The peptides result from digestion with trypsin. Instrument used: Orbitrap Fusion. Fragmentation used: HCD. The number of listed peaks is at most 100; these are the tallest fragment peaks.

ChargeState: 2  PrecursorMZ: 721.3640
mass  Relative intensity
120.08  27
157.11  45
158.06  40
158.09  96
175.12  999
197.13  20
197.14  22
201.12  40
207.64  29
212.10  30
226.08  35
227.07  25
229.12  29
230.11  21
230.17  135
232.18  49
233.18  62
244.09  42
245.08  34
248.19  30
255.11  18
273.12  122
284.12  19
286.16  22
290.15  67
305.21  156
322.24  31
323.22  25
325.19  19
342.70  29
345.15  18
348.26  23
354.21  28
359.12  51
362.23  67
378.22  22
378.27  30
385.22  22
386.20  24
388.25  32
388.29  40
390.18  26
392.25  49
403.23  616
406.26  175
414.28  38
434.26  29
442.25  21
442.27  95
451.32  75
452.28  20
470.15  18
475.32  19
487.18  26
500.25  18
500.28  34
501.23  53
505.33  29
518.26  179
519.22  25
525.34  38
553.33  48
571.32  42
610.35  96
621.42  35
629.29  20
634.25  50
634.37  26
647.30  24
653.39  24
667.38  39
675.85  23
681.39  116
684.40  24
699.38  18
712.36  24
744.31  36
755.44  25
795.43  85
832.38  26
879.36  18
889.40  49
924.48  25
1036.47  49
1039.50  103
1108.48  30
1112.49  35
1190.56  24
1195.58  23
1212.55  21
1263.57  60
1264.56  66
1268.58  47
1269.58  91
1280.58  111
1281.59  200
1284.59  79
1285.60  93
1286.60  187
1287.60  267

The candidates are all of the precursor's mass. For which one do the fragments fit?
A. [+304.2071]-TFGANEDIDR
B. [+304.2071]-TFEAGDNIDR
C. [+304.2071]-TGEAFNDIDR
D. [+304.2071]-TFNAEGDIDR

Answer A: [+304.2071]-TFGANEDIDR. Number of matched b and y ions: 15 for A, 8 for B, 8 for C and 11 for D.

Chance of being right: 99%
Peak labels: y1 at 175.12 | y3 at 403.23 | y4 at 518.26 | b1 at 406.26 | cleaved tag at 305.21 | y2-NH3 at 273.12 | b4 at 681.39 | b7 at 1039.50 | b3 at 610.35 | y1-NH3 at 158.09 | b5 at 795.43 | y2 at 290.15 | y4-NH3 at 501.23 | internal NED at 359.12 | y9 at 1036.47 | y8 at 889.40 | b2 at 553.33 | y1-H2O at 157.11 | internal NE at 244.09 | internal DI-CO at 201.12 | a2 at 525.34 | y6-NH3 at 744.31 | internal NE-H2O at 226.08 | internal ED at 245.08 | a1 at 378.27 | internal DI at 229.12 | imm. F at 120.08 | y7 at 832.38 | internal FGAN at 390.18 | internal ED-H2O at 227.07 | b6 at 924.48 | y3-NH3 at 386.20 | y5 at 647.30 | p-H2O^2+ at 712.36 | a4 at 653.39 | y3-H2O at 385.22 | y5-H2O at 629.29 | y4-H2O at 500.25